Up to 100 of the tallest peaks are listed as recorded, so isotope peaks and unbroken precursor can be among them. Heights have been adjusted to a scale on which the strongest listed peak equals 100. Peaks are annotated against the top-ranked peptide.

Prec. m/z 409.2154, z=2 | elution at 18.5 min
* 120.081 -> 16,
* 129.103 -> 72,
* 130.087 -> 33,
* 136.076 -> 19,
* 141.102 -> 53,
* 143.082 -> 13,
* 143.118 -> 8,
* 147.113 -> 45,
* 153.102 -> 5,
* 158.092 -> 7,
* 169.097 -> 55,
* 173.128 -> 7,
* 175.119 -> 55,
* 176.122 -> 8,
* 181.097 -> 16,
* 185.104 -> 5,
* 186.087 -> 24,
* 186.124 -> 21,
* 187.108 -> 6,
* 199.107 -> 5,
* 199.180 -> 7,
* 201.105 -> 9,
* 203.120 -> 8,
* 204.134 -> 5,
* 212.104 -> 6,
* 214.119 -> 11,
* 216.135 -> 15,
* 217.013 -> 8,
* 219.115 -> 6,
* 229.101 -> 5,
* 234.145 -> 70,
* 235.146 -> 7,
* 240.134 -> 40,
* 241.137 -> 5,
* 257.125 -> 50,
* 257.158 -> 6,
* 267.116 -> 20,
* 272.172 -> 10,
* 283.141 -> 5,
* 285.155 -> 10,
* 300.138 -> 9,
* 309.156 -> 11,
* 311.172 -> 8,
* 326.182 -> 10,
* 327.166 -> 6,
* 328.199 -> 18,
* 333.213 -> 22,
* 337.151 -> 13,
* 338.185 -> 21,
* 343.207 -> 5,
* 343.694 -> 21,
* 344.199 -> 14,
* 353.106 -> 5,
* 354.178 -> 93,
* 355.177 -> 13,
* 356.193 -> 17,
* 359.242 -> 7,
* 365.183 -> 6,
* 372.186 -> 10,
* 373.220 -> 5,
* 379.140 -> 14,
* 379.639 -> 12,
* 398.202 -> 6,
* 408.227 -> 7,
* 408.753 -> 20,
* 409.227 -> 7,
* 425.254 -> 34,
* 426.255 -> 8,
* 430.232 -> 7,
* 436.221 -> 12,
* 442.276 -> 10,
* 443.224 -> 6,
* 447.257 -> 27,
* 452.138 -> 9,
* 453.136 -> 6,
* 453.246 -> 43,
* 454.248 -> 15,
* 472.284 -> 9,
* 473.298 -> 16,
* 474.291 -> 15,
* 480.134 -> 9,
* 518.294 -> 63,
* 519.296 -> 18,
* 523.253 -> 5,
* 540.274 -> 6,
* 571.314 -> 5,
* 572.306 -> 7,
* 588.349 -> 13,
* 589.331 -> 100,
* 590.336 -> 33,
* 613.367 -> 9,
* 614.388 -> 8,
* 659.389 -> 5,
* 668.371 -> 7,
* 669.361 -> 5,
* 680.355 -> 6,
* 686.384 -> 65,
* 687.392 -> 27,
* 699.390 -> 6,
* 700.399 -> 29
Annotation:
147.113  y1 +K
234.145  y2 +S
333.213  y3 +V
447.257  y4 +N
518.294  y5 +A
589.331  y6 +A
686.384  y7 +P
343.694  y7(2+)
229.101  b2 +MP
300.138  b3 +A
129.103  y1-H2O
130.087  y1-NH3
216.135  y2-H2O
430.232  y4-NH3
572.306  y6-NH3
668.371  y7-H2O
669.361  y7-NH3
201.105  a2
240.134  int(PAA)
257.125  int(AAN)
285.155  int(ANV)
354.178  int(PAAN)
356.193  int(AANV)
372.186  int(ANVS)
453.246  int(PAANV)
540.274  int(PAANVS)
235.146  y2 M+1
241.137  int(PAA) M+1
344.199  y7(2+) M+1
454.248  int(PAANV) M+1
519.296  y5 M+1
590.336  y6 M+1
687.392  y7 M+1
Candidate: MPAANVSK (confident, 99%)
PTMs: none; Theoretical neutral mass: 816.4164 Da; Bond coverage: 7 of 7; Precursor neutral mass: 816.416 Da; Residues whose order the peaks leave open: none

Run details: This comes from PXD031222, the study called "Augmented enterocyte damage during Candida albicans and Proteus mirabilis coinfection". The study covers Candida albicans and Proteus mirabilis HI4320. Conditions of this sample: strain: HI4320; medium: KBM cell culture medium; treatment: none (unconditioned medium); time: 5 h. Peptides were generated by digestion with trypsin. Acquired on Q Exactive HF.